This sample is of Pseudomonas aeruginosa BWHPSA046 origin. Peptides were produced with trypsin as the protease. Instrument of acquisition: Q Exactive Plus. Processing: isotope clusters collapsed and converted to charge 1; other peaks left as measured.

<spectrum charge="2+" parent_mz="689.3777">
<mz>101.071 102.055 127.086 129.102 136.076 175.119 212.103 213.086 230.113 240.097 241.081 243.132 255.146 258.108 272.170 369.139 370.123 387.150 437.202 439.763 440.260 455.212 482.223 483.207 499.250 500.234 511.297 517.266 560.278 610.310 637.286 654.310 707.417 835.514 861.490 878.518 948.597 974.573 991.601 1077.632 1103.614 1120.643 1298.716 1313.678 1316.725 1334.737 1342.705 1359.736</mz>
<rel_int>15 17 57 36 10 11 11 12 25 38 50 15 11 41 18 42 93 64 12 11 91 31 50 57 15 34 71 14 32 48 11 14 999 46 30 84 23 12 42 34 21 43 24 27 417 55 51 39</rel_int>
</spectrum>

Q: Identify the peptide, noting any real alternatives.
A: QEELK(+43.01)PVAPAPR
Confidence in the match: fairly confident, 90%

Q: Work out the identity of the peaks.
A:
mz,ion
175.119,y1
272.170,y2
440.260,y4
511.297,y5
707.417,y7
878.518,y8
439.763,y8++
991.601,y9
1120.643,y10
258.108,b2
387.150,b3
500.234,b4
255.146,y2-NH3
861.490,y8-NH3
974.573,y9-NH3
1103.614,y10-NH3
240.097,b2-H2O
241.081,b2-NH3
369.139,b3-H2O
370.123,b3-NH3
482.223,b4-H2O
483.207,b4-NH3
654.310,b5-NH3
101.071,a1
230.113,a2
243.132,int(EL)
102.055,imm. E

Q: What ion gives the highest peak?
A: Identity of m/z 707.417: y7 - the last 7 residues (PVAPAPR), charge 1+.

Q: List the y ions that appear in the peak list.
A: y1, y2, y4, y5, y7, y8, y9 and y10.

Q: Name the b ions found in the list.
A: b2, b3 and b4.

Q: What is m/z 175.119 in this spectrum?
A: m/z 175.119 is identified as y1, representing the last residue (R), charge 1+.